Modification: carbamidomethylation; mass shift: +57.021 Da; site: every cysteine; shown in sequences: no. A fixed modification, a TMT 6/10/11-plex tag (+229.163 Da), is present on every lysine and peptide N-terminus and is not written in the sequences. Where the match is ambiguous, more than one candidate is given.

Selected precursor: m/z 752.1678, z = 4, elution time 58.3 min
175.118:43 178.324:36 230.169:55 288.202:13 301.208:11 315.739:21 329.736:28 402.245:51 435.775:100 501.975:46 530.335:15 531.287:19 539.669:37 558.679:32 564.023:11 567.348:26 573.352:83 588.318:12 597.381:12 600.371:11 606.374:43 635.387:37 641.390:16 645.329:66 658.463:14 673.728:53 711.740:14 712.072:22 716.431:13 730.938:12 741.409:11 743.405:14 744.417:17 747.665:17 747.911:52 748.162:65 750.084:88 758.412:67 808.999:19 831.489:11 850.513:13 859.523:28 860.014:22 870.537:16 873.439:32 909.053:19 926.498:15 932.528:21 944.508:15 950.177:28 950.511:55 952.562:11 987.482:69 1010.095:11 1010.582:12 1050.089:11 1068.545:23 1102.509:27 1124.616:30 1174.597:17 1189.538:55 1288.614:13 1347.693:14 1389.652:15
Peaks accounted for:
- 175.118: y1
- 402.245: y4
- 531.287: y5
- 645.329: y6
- 758.412: y7
- 873.439: y8
- 987.482: y9
- 1102.509: y10
- 1189.538: y11
- 1288.614: y12
- 1389.652: y13
- 1174.597: y19^2
- 301.208: b1
- 658.463: b2
- 329.736: b2^2
- 870.537: b4
- 435.775: b4^2
- 501.975: b7^3
- 808.999: b8^2
- 539.669: b8^3
- 859.523: b9^2
- 573.352: b9^3
- 909.053: b10^2
- 606.374: b10^3
- 635.387: b11^3
- 1010.095: b12^2
- 673.728: b12^3
- 711.740: b13^3
- 1124.616: b14^2
- 750.084: b14^3
- 944.508: b20^3
- 850.513: b9-H2O^2
- 747.665: prec-H2O^4
- 747.911: prec-NH3^4
- 230.169: intact tag
- 712.072: b13^3 13C
- 748.162: prec-NH3^4 13C
ID: AKPDFKELTVSN[+0.9840]NDINEAGVR [almost certain, 98%]
Elemental formula: C123[13C]12H220N31[15N]3O42; Theoretical neutral mass: 3004.6438 Da; Mass error: -0.6 ppm; Bond coverage: 15 of 20; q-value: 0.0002

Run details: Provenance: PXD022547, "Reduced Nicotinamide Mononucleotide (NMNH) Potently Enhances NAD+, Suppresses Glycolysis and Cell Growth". Taxonomy: Homo sapiens. Sample details: material: cultured cells. The peptides come from proteins digested with trypsin. Which instrument and fragmentation? Orbitrap Fusion Lumos and HCD.